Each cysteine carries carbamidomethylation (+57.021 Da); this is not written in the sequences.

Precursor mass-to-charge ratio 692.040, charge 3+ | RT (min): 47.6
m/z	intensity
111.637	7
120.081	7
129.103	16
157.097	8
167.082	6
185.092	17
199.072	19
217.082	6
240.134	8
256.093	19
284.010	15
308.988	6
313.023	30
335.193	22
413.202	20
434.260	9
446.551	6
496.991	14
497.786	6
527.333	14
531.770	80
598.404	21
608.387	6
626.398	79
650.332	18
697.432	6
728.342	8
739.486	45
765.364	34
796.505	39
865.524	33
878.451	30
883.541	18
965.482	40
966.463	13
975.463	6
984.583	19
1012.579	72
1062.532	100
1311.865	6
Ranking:
1. VRLASVLGSEPSLDSEVTSK	0.99
Chemical formula: C88H152N24O33
Cleavages seen: 12 of 19
Protein: Dipeptidyl peptidase 3 (DPP3, Q9NY33)
Position in protein: 214-233
Residues whose order the peaks leave open: V1-S5, S15-E16, T18-K20
Marked peaks:
1062.532,y10
531.770,y10++
626.398,b6
1012.579,b10
739.486,b7
965.482,y9
796.505,b8
765.364,y7
865.524,b9-H2O
878.451,y8
335.193,y3
598.404,a6
413.202,int PSLD
199.072,int SE-H2O
984.583,a10
883.541,b9
650.332,y6
185.092,int PS
129.103,y1-H2O
527.333,b5
434.260,y4
157.097,int PS-CO
167.082,int PS-H2O
608.387,b6-H2O
497.786,b10-H2O++
217.082,int SE

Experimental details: Sample species: Homo sapiens. Fragmented by HCD.